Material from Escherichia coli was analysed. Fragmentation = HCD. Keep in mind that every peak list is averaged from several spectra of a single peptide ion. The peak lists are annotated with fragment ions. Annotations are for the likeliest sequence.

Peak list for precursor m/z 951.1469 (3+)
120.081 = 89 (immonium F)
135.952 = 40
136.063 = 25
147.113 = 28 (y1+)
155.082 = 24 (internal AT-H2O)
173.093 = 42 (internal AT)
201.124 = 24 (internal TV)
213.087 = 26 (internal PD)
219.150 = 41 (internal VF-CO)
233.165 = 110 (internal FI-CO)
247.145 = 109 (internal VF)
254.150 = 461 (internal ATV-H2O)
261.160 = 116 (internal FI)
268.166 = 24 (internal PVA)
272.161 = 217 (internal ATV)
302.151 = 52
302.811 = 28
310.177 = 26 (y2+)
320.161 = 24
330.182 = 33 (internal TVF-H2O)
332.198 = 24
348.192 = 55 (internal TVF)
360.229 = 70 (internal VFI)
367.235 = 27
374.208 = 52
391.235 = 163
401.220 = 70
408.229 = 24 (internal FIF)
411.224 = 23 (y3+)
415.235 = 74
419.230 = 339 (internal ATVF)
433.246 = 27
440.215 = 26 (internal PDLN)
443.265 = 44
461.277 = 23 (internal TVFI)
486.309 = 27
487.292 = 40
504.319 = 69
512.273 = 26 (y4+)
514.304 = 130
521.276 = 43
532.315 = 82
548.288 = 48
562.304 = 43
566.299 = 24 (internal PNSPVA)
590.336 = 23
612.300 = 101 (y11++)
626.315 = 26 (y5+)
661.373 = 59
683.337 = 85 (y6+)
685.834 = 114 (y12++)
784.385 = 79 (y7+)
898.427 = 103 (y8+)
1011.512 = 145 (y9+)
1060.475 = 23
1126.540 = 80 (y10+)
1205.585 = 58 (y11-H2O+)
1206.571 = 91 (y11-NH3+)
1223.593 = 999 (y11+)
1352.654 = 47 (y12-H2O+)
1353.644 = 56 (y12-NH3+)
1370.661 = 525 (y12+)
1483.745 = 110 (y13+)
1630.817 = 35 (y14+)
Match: [Succinyl]-APNSPVAGRATVFIFPDLNTGNTTYK
Estimated confidence: 99%
Modifications: succinylation on the N-terminus
Monoisotopic mass: 2850.4188 Da
Bond coverage: 14 of 25
From protein: Phosphate acetyltransferase (pta, P0A9M8)
Residues: 640-665
Protein's organism: Escherichia coli